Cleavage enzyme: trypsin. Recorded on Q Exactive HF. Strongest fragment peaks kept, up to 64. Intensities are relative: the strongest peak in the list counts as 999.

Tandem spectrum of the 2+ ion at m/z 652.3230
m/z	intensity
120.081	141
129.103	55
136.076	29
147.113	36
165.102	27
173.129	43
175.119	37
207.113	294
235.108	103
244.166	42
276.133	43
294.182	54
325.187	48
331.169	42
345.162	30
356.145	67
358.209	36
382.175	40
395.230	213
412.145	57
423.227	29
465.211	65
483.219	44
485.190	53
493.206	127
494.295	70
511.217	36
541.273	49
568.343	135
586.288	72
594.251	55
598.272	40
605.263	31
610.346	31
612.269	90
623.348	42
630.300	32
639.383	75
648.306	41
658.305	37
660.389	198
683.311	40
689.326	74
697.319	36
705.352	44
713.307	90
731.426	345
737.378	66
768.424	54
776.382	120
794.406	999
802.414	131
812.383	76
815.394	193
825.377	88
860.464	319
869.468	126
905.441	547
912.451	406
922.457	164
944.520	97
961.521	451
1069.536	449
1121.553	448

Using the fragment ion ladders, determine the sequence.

The precursor has m/z 652.3230 and charge 2+, which gives a neutral mass of 1302.631 Da.

y ions read from the C-terminal end; the starting point is water plus a proton (19.018):
y1 147.113: +128.095 = K
y2 294.182: +147.069 = F
y3 395.230: +101.048 = T
y4 494.295: +99.065 = V
y5 623.348: +129.053 = E
y6 737.378: +114.030 = N
y7 794.406: +57.028 = G
y8 922.457: +128.051 = Q
y9 1069.536: +147.079 = F
Whole peptide (MH+) minus the last y ion: 234.10 = a gap that fits A + Y, or F + S, or H + P (order open)

The b series is read from the N-terminus and starts from a proton (1.007):
b2 235.108: +234.101 = a gap that fits A + Y, or F + S, or H + P (order open)
b3 382.175: +147.067 = F

Partial sequence: [gap 234.101]FQGNEVTFK.

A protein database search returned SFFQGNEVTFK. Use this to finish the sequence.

The gap of 234.101 is SF, calculated 234.100.
Calculated mass 1302.624 Da; observed 1302.631 Da.

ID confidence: 0.99
Peak assignments: immonium F = 120.08, y1-H2O+ = 129.10, y1+ = 147.11, a2+ = 207.11, b2+ = 235.11, int. FQ = 276.13, y2+ = 294.18, b3+ = 382.18, y3+ = 395.23, b4-NH3+ = 493.21, y4+ = 494.30, y5+ = 623.35, y6+ = 737.38, y7+ = 794.41, y8-NH3+ = 905.44, y8+ = 922.46, y9+ = 1069.54
Probably mixed in: AQKPEEELDPTQYFEK (3+), giving y3+ = 423.23, y4+ = 586.29, b7+ = 812.38, y6+ = 815.39, y7+ = 912.45